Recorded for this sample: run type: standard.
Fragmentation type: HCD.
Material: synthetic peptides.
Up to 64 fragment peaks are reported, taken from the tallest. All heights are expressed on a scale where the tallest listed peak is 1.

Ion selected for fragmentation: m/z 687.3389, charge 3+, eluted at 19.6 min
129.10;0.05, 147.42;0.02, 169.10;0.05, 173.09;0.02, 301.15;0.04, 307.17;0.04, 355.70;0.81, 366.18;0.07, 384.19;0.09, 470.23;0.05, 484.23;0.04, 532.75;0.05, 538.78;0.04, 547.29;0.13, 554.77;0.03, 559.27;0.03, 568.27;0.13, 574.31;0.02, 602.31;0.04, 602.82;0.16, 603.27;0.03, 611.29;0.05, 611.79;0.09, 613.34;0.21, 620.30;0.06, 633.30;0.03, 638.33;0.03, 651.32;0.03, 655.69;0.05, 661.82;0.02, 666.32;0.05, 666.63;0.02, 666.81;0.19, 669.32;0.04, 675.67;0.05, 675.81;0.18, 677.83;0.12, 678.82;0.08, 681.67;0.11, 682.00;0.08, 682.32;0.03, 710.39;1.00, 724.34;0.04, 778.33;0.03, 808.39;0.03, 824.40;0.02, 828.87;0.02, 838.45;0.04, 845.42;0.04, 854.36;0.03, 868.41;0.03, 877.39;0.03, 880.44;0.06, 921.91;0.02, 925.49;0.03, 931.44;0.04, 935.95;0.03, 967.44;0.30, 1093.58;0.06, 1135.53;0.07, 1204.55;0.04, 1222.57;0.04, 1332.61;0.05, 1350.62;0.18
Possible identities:
1) ATQAC(cam)GHQLPASQPPAAQAR (almost certain)
Modified residues: carbamidomethylation on C5; Formula: C85H138N30O28S; Calculated mass: 2059.0018 Da; Matched intensity: 75%; Bond coverage: 10 of 19; Precursor neutral mass: 2058.995 Da; Residues whose order the peaks leave open: A1-T2, A4-Q8, P15-A16, A17-R20
Peaks accounted for:
- 613.34: y(6)
- 307.17: y(6)++
- 710.39: y(7) +P
- 355.70: y(7)++
- 838.45: y(8) +Q
- 925.49: y(9) +S
- 1093.58: y(11) +PA
- 547.29: y(11)++
- 880.44: y(17)++
- 173.09: b(2) +AT
- 301.15: b(3) +Q
- 854.36: b(8)
- 967.44: b(9) +L
- 484.23: b(9)++
- 532.75: b(10)++ +P
- 1135.53: b(11) +A
- 568.27: b(11)++
- 1222.57: b(12) +S
- 611.79: b(12)++
- 1350.62: b(13) +Q
- 675.81: b(13)++
- 724.34: b(14)++ +P
- 808.39: b(16)++ +PA
- 538.78: y(11)-NH3++
- 935.95: y(18)-NH3++
- 559.27: b(11)-H2O++
- 1204.55: b(12)-H2O
- 603.27: b(12)-NH3++
- 1332.61: b(13)-H2O
- 666.81: b(13)-H2O++
- 681.67: prec-NH3+++
- 169.10: PA internal
- 384.19: PASQ internal